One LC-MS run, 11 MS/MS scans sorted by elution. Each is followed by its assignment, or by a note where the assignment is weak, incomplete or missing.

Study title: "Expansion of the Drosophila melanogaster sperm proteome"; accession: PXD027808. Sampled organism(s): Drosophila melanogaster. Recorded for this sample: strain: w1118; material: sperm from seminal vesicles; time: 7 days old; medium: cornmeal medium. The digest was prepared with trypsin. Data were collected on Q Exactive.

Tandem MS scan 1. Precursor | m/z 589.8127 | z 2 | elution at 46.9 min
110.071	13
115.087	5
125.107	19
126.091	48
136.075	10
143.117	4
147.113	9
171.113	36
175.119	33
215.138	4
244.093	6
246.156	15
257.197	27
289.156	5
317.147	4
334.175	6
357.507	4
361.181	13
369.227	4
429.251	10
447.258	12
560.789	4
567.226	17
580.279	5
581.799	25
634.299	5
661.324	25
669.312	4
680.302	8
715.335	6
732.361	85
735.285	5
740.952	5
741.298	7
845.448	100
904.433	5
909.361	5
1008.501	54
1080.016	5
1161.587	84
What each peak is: [(136.08, "imm(Y)"), (143.12, "a1"), (171.11, "b1"), (175.12, "y1"), (317.15, "b2-NH3"), (334.18, "b2"), (429.25, "b3-H2O"), (447.26, "b3"), (661.32, "y6"), (715.34, "y7-NH3"), (732.36, "y7"), (845.45, "y8"), (1008.50, "y9")]
Leading candidate: [Acetyl]-KYIANSLGDR [fairly confident]
Mass error: +1.5 ppm | Matched intensity: 52% | Backbone bonds with an ion: 5 of 9 | From protein: Male fertility factor kl3 (kl-3, A8Y5B7) | Residues whose order the peaks leave open: N5-D9

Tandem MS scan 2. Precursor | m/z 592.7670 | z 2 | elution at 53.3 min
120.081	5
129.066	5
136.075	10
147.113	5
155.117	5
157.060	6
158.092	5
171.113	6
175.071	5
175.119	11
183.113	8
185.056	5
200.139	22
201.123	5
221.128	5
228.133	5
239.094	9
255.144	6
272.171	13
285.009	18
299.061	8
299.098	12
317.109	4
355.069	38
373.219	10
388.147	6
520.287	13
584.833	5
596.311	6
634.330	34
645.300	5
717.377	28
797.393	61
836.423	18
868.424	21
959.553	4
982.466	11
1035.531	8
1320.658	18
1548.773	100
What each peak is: [(120.08, "imm(F)"), (136.08, "imm(Y)"), (158.09, "y1-NH3"), (175.07, "a2"), (175.12, "y1"), (185.06, "b2-H2O"), (255.14, "y2-NH3"), (272.17, "y2"), (299.10, "b3-H2O"), (317.11, "b3"), (373.22, "y3"), (388.15, "b4"), (520.29, "y4"), (634.33, "y5"), (797.39, "y6"), (868.42, "y7"), (982.47, "y8")]
Leading candidate: N[Deamidated]SNAYNFTPR [fairly confident]
Mass error: -5.4 ppm | Matched intensity: 41% | Backbone bonds with an ion: 8 of 9 | Residues whose order the peaks leave open: N1-S2

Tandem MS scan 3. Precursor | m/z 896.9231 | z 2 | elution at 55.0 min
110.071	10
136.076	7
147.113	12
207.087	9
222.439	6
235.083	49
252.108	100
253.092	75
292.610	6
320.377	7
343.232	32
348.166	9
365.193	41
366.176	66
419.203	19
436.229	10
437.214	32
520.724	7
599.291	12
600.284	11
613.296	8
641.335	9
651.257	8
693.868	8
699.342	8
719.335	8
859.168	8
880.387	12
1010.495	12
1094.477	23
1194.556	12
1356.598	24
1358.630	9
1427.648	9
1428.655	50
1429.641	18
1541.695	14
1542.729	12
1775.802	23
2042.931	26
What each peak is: [(110.07, "imm(H)"), (136.08, "imm(Y)"), (147.11, "y1"), (235.08, "b2-H2O"), (253.09, "b2"), (343.23, "y3"), (348.17, "b3-H2O"), (366.18, "b3"), (419.20, "b4-H2O"), (437.21, "b4"), (600.28, "b5"), (699.34, "b6"), (1094.48, "y9"), (1356.60, "y11"), (1427.65, "y12")]
Leading candidate: N[Deamidated]HIAYVSNENC[Carbamidomethyl]FPVK [leaning] / NHIAYVSNENC[Carbamidomethyl]FPVK selected as M+1 [doubtful]

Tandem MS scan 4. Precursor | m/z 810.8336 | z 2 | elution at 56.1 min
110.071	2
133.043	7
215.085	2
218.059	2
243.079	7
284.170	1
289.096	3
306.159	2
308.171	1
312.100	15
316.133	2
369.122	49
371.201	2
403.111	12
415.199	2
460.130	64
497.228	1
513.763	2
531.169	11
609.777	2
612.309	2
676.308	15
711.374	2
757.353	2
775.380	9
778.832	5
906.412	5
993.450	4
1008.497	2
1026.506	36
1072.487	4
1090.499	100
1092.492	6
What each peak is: [(110.07, "imm(H)"), (133.04, "imm(C(cam))"), (215.09, "a2"), (218.06, "int C[Carbamidomethyl]G"), (243.08, "b2"), (284.17, "y2"), (289.10, "int C[Carbamidomethyl]GA"), (316.13, "int PSM"), (371.20, "y3"), (403.11, "b3"), (415.20, "int PSMV"), (460.13, "b4"), (497.23, "y9 2+"), (531.17, "b5"), (609.78, "y12 2+"), (612.31, "y6-CH4SO"), (676.31, "y6"), (711.37, "y7-CH4SO"), (757.35, "y7-H2O"), (775.38, "y7"), (778.83, "p-CH4SO 2+"), (906.41, "y8"), (993.45, "y9"), (1026.51, "y10-CH4SO"), (1072.49, "y10-H2O"), (1090.50, "y10")]
Leading candidate: C[Pyro-carbamidomethyl]VC[Carbamidomethyl]GAPSMVGTM[Oxidation]SHK [leaning]

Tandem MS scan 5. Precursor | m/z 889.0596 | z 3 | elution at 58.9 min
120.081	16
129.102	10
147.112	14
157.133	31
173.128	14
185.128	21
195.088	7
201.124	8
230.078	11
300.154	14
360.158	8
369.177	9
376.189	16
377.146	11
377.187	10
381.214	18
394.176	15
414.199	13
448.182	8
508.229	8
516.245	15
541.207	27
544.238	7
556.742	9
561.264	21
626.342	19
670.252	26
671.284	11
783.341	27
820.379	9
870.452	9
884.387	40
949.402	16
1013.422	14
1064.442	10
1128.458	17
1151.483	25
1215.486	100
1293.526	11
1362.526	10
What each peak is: [(120.08, "imm(F)"), (129.10, "y1-H2O"), (147.11, "y1"), (195.09, "b2"), (369.18, "b7 2+"), (556.74, "b10 2+"), (949.40, "y8"), (1064.44, "y9"), (1293.53, "y12")]
Leading candidate: GHLDNISNNM[Oxidation]FIGATN[Deamidated]AENNEMNK [leaning]

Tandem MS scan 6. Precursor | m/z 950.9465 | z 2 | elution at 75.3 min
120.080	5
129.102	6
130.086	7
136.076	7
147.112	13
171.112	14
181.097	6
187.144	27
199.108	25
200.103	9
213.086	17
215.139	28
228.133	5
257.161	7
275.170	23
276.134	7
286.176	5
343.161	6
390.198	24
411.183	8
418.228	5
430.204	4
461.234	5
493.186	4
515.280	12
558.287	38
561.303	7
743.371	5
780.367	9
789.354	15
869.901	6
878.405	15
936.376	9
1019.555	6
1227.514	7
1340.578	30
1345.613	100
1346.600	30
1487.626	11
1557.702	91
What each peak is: [(120.08, "imm(F)"), (129.10, "y1-H2O"), (130.09, "y1-NH3"), (136.08, "imm(Y)"), (147.11, "y1"), (187.14, "a2"), (215.14, "b2"), (257.16, "y2-H2O"), (275.17, "y2"), (286.18, "b3"), (390.20, "y3"), (461.23, "y4"), (558.29, "y5"), (561.30, "b5"), (789.35, "y7"), (1227.51, "y10")]
Leading candidate: TLAQFLYQM[Oxidation]AC[Carbamidomethyl]PAN[Deamidated]QK [confident]
Mass error: -3.9 ppm | Matched intensity: 34% | Backbone bonds with an ion: 10 of 15 | From protein: Cytosol aminopeptidase (S-Lap4, Q95R35) | Residues whose order the peaks leave open: T1-L2, Q4-F5, Y7-M9, A10-C11

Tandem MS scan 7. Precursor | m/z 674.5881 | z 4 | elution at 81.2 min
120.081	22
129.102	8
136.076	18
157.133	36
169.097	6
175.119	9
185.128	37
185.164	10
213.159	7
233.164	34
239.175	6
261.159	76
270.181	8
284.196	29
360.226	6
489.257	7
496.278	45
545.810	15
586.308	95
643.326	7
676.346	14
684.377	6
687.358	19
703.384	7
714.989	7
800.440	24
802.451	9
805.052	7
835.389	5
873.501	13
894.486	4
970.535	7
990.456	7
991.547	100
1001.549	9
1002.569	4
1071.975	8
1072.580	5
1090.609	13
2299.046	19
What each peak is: [(136.08, "imm(Y)"), (157.13, "a2"), (169.10, "int PA"), (175.12, "y1"), (185.13, "b2"), (185.16, "int LV-CO"), (213.16, "int LV"), (270.18, "int VIG"), (284.20, "b3"), (489.26, "y4"), (586.31, "y5"), (687.36, "y6"), (714.99, "y19 3+"), (800.44, "y7"), (970.54, "y9"), (990.46, "y18 2+"), (1071.98, "y19 2+"), (2299.05, "y21")]
Leading candidate: ALVIGVYADEEDKNDAGILTPAGWR plus a sodium ion in place of a proton (+21.982 Da), site not determined [tentative]

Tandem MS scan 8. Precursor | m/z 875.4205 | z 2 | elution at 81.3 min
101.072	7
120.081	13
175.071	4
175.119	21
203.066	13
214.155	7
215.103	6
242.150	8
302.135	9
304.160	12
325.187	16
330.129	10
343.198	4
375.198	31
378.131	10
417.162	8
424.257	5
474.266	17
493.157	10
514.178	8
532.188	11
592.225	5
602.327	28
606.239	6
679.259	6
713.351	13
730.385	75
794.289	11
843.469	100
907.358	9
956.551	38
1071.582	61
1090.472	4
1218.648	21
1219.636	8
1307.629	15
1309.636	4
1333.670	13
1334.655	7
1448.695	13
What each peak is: [(101.07, "imm(Q)"), (120.08, "imm(F)"), (175.07, "a2"), (175.12, "y1"), (203.07, "b2"), (214.16, "int IQ-CO"), (215.10, "int DV"), (242.15, "int IQ"), (302.14, "b3"), (304.16, "y2"), (330.13, "int DVN[Deamidated]"), (375.20, "y3"), (378.13, "int N[Deamidated]DF"), (417.16, "b4"), (474.27, "y4"), (493.16, "int N[Deamidated]DFD"), (514.18, "b5-H2O"), (532.19, "b5"), (602.33, "y5"), (679.26, "b6"), (713.35, "y6-NH3"), (730.39, "y6"), (794.29, "b7"), (843.47, "y7"), (956.55, "y8"), (1071.58, "y9"), (1218.65, "y10"), (1333.67, "y11"), (1448.70, "y12")]
Leading candidate: SDVN[Deamidated]DFDIIQQVAER [confident]
Mass error: +2.7 ppm | Matched intensity: 88% | Backbone bonds with an ion: 13 of 14 | From protein: MIP05510p (CG12973, Q9VP43) | Residues whose order the peaks leave open: S1-D2

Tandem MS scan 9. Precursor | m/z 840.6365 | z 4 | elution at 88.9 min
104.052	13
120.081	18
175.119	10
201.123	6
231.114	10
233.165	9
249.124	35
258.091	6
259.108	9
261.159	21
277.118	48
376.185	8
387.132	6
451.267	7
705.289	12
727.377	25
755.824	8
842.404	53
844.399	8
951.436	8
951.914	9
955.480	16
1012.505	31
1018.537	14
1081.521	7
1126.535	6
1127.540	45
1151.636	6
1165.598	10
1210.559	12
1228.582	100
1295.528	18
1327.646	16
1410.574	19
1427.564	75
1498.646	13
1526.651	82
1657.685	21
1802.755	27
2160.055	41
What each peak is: [(104.05, "imm(M)"), (120.08, "imm(F)"), (175.12, "y1"), (201.12, "int VT"), (231.11, "int VM"), (249.12, "a2"), (258.09, "int PC[Carbamidomethyl]"), (259.11, "b2-H2O"), (277.12, "b2"), (376.19, "b3"), (451.27, "y3"), (727.38, "y5"), (842.40, "y6"), (955.48, "y7"), (1012.51, "y8"), (1127.54, "y9"), (1210.56, "y10-H2O"), (1228.58, "y10"), (1327.65, "y11"), (1498.65, "b12-H2O"), (1802.76, "b15")]
Leading candidate: EFVPC[Carbamidomethyl]GQWM[Oxidation]HIDATNVMVTN[Deamidated]GIDFEYLR [tentative] / EFVPC[Carbamidomethyl]GQWMHIDATNVM[Oxidation]VTN[Deamidated]GIDFEYLR [doubtful] / EFVPC[Carbamidomethyl]GQW[Oxidation]MHIDATNVMVTN[Deamidated]GIDFEYLR [doubtful] / EFVP[Oxidation]C[Carbamidomethyl]GQWMHIDATNVMVTN[Deamidated]GIDFEYLR [doubtful]
From protein: Cytosol aminopeptidase (S-Lap1, Q9VSM6)

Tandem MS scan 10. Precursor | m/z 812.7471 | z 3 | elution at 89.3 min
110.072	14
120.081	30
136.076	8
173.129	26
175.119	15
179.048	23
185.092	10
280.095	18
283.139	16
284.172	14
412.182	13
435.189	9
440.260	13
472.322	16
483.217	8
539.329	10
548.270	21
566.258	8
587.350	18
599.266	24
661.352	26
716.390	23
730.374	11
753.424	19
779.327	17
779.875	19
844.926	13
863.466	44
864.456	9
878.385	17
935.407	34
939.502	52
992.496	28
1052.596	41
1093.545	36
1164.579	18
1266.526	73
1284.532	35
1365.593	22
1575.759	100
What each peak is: [(110.07, "imm(H)"), (120.08, "imm(F)"), (284.17, "y2"), (440.26, "y4"), (539.33, "y5"), (599.27, "b11 2+"), (753.42, "y7"), (779.33, "b7"), (878.39, "b8"), (935.41, "b9"), (939.50, "y8"), (1052.60, "y9"), (1266.53, "b12-H2O"), (1284.53, "b12"), (1365.59, "b13-H2O")]
Leading candidate: HHQN[Deamidated]GGFVGFDSVIWDVVGVHK selected as M+1 [fairly confident]
Matched intensity: 44% | Backbone bonds with an ion: 11 of 21 | From protein: Aldose 1-epimerase (Galml1, Q8MR63) | Residues whose order the peaks leave open: H1-F7, F10-D11, D16-V17, G19-V20, H21-K22

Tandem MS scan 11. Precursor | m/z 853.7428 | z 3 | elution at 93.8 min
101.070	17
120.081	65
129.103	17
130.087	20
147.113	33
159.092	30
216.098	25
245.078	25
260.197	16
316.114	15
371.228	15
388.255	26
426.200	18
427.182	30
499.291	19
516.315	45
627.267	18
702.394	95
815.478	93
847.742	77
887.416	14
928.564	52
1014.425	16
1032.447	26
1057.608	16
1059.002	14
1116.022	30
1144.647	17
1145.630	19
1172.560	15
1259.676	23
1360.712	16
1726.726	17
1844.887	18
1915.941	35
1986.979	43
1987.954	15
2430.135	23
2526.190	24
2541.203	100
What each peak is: none
Leading candidate: none found